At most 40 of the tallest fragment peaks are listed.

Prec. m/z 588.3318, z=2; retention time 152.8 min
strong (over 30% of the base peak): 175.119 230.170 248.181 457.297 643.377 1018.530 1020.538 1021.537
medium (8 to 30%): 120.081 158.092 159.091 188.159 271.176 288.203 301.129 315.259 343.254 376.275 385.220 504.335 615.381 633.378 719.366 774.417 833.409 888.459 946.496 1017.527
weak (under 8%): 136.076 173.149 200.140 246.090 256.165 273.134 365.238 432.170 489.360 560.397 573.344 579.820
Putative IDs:
1) [TMT6plex]-LNWMNLR: high
Mods: a TMT 6/10/11-plex tag on the N-terminus; Chemical formula: C50[13C]4H87N14[15N]O12S; Calculated monoisotopic mass: 1174.6484 Da; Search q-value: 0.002; Organism: Homo sapiens; Precursor neutral mass: 1174.649 Da; Residues the ladder does not order: none
Identified fragments:
175.119	y(1)+
288.203	y(2)+
719.366	y(5)+
833.409	y(6)+
343.254	b(1)+
457.297	b(2)+
643.377	b(3)+
774.417	b(4)+
888.459	b(5)+
158.092	y(1)-NH3+
271.176	y(2)-NH3+
385.220	y(3)-NH3+
315.259	a(1)+
615.381	a(3)+
579.820	parent-NH3++
246.090	internal MN
273.134	internal NW-CO
301.129	internal NW
432.170	internal NWM
159.091	immonium W
230.170	intact tag

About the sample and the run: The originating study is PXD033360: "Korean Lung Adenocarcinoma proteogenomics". Sample organism: Homo sapiens. Cleavage enzyme: trypsin. Tandem mass spectra were obtained on Q Exactive by means of HCD fragmentation.